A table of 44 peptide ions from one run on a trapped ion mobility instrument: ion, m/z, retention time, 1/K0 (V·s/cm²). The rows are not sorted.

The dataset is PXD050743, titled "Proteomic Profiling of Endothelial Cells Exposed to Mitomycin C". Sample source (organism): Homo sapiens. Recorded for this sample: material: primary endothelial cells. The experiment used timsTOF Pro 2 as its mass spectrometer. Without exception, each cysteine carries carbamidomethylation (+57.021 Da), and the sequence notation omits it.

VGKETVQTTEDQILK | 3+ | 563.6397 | 21.1 min | 0.787
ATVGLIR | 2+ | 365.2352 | 18.5 min | 0.747
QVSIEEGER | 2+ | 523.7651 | 10.5 min | 0.851
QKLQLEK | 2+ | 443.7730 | 9.0 min | 0.763
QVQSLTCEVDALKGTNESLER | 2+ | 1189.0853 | 35.3 min | 1.258
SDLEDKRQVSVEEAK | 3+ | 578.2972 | 9.9 min | 0.857
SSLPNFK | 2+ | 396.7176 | 18.8 min | 0.731
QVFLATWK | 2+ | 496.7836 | 36.9 min | 0.806
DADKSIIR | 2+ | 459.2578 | 9.4 min | 0.787
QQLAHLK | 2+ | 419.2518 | 8.2 min | 0.792
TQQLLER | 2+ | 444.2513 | 12.3 min | 0.784
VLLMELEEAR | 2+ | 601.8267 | 41.9 min | 0.929
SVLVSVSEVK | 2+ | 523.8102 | 26.3 min | 0.855
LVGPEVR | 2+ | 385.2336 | 13.8 min | 0.747
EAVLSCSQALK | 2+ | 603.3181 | 18.6 min | 0.895
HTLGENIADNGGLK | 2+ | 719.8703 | 17.6 min | 0.993
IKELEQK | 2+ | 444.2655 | 6.8 min | 0.795
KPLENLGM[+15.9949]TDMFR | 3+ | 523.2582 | 29.3 min | 0.763
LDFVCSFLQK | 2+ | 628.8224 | 50.2 min | 0.917
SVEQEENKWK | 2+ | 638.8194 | 9.4 min | 0.953
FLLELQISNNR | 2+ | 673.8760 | 49.0 min | 0.943
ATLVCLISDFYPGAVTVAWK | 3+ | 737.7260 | 62.8 min | 0.990
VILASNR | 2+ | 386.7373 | 10.9 min | 0.759
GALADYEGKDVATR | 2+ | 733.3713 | 14.6 min | 1.037
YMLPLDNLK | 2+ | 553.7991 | 43.2 min | 0.867
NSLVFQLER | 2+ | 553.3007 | 36.2 min | 0.866
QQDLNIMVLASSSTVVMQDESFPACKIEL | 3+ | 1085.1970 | 61.7 min | 1.113
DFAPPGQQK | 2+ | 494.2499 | 12.1 min | 0.803
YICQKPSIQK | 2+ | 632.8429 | 9.8 min | 0.915
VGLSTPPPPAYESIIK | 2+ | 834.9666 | 43.3 min | 1.048
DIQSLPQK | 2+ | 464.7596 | 12.5 min | 0.787
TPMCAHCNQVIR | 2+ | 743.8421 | 11.2 min | 1.003
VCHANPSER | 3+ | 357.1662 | 5.3 min | 0.715
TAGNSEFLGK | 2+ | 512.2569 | 14.1 min | 0.821
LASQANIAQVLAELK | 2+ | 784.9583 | 56.4 min | 1.086
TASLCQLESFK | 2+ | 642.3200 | 32.4 min | 0.904
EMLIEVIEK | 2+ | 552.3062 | 42.6 min | 0.853
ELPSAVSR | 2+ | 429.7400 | 12.4 min | 0.775
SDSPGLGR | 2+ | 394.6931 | 7.8 min | 0.736
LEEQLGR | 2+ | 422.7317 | 10.5 min | 0.763
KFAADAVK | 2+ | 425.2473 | 8.6 min | 0.788
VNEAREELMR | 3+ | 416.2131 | 11.1 min | 0.723
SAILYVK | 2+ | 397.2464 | 21.3 min | 0.748
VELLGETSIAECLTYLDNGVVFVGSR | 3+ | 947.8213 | 61.9 min | 1.123